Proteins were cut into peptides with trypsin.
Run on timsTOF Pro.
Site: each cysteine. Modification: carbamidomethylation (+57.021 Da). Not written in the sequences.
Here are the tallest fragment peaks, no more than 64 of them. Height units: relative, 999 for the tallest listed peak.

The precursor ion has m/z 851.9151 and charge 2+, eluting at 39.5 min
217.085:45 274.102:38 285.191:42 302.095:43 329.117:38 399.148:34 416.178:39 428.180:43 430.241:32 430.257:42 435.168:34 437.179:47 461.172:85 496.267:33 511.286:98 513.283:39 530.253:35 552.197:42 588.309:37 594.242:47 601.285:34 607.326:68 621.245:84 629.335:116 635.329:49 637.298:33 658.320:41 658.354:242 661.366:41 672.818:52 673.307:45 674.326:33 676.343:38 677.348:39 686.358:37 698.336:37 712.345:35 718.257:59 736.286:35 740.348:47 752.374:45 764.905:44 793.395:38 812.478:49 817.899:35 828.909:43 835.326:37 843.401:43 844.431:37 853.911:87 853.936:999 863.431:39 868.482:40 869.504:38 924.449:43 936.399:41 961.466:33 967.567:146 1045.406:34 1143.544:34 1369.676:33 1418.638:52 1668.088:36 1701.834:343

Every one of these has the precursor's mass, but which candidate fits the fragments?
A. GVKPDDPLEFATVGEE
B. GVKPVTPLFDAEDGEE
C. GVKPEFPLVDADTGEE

(C)

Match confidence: almost certain
Interpreted peaks: 274.102 int. DTG | 285.191 b3+ | 302.095 int. DAD | 435.168 y4+ | 511.286 b5+ | 621.245 y6+ | 658.354 b6+ | 676.343 b13-H2O++ | 718.257 y7-H2O+ | 835.326 y8+ | 843.401 parent-NH3++ | 868.482 b8+ | 967.567 b9+ | 1369.676 b13+ | 1418.638 y13+